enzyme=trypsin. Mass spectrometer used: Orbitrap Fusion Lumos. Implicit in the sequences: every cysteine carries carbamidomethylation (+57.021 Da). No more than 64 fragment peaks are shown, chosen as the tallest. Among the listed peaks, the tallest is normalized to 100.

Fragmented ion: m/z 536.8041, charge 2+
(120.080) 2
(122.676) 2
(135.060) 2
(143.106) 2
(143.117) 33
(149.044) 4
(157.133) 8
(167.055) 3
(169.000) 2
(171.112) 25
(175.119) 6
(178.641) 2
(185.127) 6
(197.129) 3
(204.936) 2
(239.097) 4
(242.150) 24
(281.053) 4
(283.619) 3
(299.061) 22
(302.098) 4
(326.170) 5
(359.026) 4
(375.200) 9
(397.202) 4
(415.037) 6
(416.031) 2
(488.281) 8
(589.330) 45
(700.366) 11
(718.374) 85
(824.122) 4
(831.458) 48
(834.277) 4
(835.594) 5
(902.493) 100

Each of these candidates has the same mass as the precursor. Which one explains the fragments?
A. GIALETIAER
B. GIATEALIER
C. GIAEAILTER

Best fit: A
The b and y ion matches total 9 for A, 5 for B and 5 for C.

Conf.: 0.99
Peak assignments: y1 (175.12), y3 (375.20), y4 (488.28), y5 (589.33), y6 (718.37), y7 (831.46), y8 (902.49), b2 (171.11), b3 (242.15), y6-18 (700.37), a2 (143.12), internal-IA-28 (157.13), internal-IA (185.13)